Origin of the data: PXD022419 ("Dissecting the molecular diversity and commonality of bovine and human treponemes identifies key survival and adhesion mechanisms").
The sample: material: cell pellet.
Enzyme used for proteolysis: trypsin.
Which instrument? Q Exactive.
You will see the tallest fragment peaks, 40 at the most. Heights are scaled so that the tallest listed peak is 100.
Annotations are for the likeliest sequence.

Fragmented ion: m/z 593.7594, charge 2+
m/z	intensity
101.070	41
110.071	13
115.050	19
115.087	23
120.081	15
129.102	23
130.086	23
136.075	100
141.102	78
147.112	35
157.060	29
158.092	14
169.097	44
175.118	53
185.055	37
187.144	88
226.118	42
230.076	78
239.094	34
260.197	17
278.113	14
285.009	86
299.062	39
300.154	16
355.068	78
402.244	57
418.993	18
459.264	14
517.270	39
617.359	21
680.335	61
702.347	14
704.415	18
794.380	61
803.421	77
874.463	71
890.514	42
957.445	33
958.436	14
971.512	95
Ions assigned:
- 136.075: imm(Y)
- 158.092: y1-17
- 175.118: y1
- 230.076: b2
- 402.244: y3
- 517.270: y4
- 680.335: y5
- 794.380: y6
- 957.445: y7
Suggested sequence: NN[+0.9840]YNYDNLR
Certainty: 60%
Not ruled out: N[+0.9840]NYNYDNLR 40%
Protein: Membrane protein insertase YidC (yidC, A0AA87TFL3)